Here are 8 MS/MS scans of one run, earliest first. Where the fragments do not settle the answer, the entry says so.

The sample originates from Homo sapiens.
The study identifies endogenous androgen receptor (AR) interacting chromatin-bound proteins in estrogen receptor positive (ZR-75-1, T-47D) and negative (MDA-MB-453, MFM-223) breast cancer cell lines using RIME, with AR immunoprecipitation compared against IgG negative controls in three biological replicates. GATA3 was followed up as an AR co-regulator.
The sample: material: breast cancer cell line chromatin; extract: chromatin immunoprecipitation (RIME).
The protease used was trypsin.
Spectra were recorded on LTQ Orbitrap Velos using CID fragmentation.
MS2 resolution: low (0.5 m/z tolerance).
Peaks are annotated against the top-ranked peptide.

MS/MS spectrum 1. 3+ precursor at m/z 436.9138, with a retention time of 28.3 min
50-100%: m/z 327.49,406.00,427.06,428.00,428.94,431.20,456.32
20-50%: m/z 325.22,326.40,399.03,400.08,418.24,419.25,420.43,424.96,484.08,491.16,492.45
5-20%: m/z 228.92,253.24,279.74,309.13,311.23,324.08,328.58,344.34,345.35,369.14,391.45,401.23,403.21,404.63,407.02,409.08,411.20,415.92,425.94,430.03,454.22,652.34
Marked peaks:
369.14  y3+ +PPR
406.00  y8++
492.45  y10++ +TA
326.40  b3+ +LVL
431.20  p-H2O+++
Proposed peptide: LVLTAVDGGNPPR
How sure: 75%
Competing matches: n/a

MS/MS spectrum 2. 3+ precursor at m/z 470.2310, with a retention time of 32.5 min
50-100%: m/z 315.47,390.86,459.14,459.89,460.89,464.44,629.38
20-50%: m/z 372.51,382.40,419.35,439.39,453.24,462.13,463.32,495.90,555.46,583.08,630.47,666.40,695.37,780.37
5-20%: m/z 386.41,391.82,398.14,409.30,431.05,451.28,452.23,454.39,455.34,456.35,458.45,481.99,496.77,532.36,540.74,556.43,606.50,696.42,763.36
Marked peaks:
419.35  y3+ +FPR
532.36  y4+ +I
629.38  y5+ +P
315.47  y5++
372.51  y6++ +N
398.14  b3+ +HME
666.40  b6+ +PGN
780.37  b7+ +N
390.86  b7++
439.39  b8++ +P
495.90  b9++ +I
464.44  p-H2O+++
630.47  y5+ isotope
Proposed peptide: HMEPGNNPIFPR
How sure: 90%
Competing matches: n/a
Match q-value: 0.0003
Species: Homo sapiens

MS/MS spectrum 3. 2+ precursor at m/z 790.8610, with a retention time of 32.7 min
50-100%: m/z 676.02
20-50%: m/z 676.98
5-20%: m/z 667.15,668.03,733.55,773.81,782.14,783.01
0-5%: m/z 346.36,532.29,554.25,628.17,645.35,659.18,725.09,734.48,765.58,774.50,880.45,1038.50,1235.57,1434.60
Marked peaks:
645.35  y6+
667.15  b11++
782.14  p-H2O++
Proposed peptide: KQCDWFQGDQPTK
How sure: 90%
Competing matches: n/a
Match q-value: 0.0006
Species: Homo sapiens

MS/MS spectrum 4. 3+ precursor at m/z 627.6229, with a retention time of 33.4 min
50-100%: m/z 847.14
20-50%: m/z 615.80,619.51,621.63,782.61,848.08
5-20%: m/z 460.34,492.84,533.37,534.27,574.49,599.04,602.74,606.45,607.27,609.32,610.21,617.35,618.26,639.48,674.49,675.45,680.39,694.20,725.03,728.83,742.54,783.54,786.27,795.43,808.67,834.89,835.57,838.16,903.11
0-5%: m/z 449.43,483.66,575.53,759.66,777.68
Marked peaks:
574.49  y10++
674.49  y12++ +AE
725.03  y13++ +T
782.61  y14++ +D
847.14  y15++ +E
534.27  b5+
492.84  y9++ or b9++
621.63  p-H2O+++
Proposed peptide: STEDTAEYSPFKGGYTK
How sure: 90%
Competing matches: n/a
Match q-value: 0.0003
Species: Homo sapiens

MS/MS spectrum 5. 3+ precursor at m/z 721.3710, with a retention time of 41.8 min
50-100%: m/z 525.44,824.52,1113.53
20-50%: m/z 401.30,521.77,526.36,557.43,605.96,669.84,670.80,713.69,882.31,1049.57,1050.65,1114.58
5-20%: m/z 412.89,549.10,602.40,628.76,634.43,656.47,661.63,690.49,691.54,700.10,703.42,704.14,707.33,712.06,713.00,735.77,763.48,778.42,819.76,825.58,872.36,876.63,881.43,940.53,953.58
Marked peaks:
401.30  y3+ +PER
824.52  y7+
1049.57  y10+ +PGA
525.44  y10++
704.14  y15++
521.77  b10++
1113.53  b11+ +A
557.43  b11++
605.96  b12++ +P
634.43  b13++ +G
669.84  b14++ +A
881.43  b18++
825.58  y7+ isotope
1050.65  y10+ isotope
1114.58  b11+ isotope
Proposed peptide: QHFETLASGAAPGAPVQVPER
How sure: 90%
Competing matches: n/a
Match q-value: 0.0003
Species: Homo sapiens

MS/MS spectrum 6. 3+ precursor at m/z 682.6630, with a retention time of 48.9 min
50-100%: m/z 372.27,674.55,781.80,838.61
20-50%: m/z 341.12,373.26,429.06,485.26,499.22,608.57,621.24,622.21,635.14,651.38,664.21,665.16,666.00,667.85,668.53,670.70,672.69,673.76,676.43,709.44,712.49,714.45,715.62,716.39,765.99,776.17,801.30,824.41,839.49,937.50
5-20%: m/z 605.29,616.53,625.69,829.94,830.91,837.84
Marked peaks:
372.27  y3+ +PQK
485.26  y4+ +I
616.53  y5+ +M
667.85  y12++
830.91  y15++ +LNV
937.50  y17++ +VN
499.22  b5+
712.49  b7+ +NV
608.57  b12++
781.80  b15++ +SQM
837.84  b16++ +I
373.26  y3+ isotope
Proposed peptide: GDVNLNVNMGSNSQMIPQK
How sure: 90%
Competing matches: n/a
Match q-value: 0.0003
Species: Homo sapiens

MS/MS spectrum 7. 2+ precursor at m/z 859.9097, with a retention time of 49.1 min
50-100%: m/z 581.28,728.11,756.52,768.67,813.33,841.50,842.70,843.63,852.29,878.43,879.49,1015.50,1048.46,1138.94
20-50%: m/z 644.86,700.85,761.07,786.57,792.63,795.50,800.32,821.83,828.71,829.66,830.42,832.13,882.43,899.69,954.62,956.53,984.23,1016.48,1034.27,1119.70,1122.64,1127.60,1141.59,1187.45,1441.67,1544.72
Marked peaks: nothing assigned
Proposed peptide: unknown

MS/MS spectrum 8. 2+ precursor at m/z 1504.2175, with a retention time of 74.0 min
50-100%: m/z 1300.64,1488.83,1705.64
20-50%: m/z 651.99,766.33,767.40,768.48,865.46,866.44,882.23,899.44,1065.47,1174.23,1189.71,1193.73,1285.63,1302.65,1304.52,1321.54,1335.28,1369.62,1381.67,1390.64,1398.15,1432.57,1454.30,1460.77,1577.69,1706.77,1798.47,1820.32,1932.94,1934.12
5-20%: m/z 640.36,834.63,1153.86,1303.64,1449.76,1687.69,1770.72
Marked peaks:
766.33  y8+
865.46  y9+ +V
1065.47  y11+ +EA
1193.73  y12+ +Q
1321.54  y13+ +Q
1449.76  y14+ +Q
1577.69  y15+ +Q
1705.64  y16+ +Q
1390.64  y26++
1189.71  b11+
1302.65  b12+ +L
1304.52  y13-NH3+
1432.57  y14-NH3+
1687.69  y16-H2O+
1285.63  b12-NH3+
1303.64  b12+ isotope
1706.77  y16+ isotope
Proposed peptide: DILSEASTMQLLQQQQQEAVSEGSSSGR
How sure: 90%
Competing matches: n/a
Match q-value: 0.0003
Species: Homo sapiens